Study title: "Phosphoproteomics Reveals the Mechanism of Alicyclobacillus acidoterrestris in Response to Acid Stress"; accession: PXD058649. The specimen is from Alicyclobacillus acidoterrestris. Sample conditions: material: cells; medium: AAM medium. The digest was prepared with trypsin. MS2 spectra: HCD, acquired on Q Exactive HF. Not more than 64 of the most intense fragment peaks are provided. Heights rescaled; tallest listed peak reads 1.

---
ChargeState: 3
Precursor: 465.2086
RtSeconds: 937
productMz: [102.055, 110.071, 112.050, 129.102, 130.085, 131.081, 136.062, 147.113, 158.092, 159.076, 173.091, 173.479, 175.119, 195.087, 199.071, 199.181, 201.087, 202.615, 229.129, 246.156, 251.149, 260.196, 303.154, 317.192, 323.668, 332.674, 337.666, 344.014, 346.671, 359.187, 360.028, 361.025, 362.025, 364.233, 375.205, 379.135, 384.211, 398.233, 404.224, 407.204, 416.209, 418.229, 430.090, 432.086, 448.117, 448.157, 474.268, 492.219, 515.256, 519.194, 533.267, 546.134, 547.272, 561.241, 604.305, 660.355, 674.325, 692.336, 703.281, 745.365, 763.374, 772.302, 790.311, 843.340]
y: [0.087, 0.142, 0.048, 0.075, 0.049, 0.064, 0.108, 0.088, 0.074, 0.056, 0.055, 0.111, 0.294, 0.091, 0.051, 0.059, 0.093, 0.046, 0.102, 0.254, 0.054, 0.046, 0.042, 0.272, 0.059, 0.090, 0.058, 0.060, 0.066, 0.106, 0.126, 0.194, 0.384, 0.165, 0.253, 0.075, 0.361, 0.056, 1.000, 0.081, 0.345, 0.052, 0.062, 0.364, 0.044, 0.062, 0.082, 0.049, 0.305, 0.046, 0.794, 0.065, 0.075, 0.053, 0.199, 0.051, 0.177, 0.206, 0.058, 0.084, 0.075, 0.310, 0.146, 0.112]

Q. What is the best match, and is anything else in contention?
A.
#1 IIHGS(+79.97)DSAESAAR - 99%

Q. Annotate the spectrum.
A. imm(E) 102.055, imm(H) 110.071, internal-SA-28 131.081, y1-17 158.092, internal-SA 159.076, internal-AE-28 173.091, y1 175.119, internal-HG 195.087, a2 199.181, internal-AE 201.087, y4^2 202.615, y2-17 229.129, y2 246.156, internal-IH 251.149, b6-98^2 303.154, y3 317.192, b7-98^2 346.671, b3 364.233, y4 404.224, y5-18 515.256, y5 533.267, y6 604.305, b7-98 692.336, b6 703.281, b8-98 763.374, b7-18 772.302, b7 790.311, b8-18 843.340